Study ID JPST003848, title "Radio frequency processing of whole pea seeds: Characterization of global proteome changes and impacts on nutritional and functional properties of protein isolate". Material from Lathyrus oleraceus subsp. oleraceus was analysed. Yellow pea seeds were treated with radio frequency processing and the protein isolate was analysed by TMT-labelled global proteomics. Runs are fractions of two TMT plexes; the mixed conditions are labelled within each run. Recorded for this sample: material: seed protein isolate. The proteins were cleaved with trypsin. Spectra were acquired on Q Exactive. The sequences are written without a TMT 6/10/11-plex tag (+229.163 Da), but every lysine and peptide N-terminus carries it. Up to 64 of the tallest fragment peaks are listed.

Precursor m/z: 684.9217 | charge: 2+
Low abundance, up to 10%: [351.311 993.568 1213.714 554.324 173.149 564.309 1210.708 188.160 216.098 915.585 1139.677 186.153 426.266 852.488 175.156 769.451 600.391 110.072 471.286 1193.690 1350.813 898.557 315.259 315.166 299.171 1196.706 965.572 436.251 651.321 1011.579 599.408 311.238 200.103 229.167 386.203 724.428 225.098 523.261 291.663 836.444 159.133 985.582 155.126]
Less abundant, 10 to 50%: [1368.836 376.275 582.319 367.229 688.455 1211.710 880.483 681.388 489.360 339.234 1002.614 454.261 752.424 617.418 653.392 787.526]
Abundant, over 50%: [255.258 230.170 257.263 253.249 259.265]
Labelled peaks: 376.275 -> y(1) +K | 489.360 -> y(2) +I | 617.418 -> y(3) +Q | 688.455 -> y(4) +A | 787.526 -> y(5) +V | 915.585 -> y(6) +Q | 1002.614 -> y(7) +S | 367.229 -> b(1) +H | 454.261 -> b(2) +S | 582.319 -> b(3) +Q | 681.388 -> b(4) +V | 752.424 -> b(5) +A | 880.483 -> b(6) +Q | 993.568 -> b(7) +I | 599.408 -> y(3)-H2O | 600.391 -> y(3)-NH3 | 898.557 -> y(6)-NH3 | 985.582 -> y(7)-NH3 | 436.251 -> b(2)-H2O | 564.309 -> b(3)-H2O | 339.234 -> a(1) | 426.266 -> a(2) | 554.324 -> a(3) | 653.392 -> a(4) | 724.428 -> a(5) | 852.488 -> a(6) | 965.572 -> a(7) | 1368.836 -> p | 299.171 -> internal-QVA | 315.166 -> internal-SQV | 386.203 -> internal-SQVA | 110.072 -> imm H | 230.170 -> tag ion
Possible identities:
#1 HSQVAQIK: very high, 99%
Mods: only the fixed ones
Elemental formula: C55[13C]8H107N15[15N]2O16
Calculated monoisotopic mass: 1367.8291 Da
Mass error: -0.2 ppm
Share of listed intensity explained: 51%
Bond coverage: 7 of 7
Residues whose order the peaks leave open: none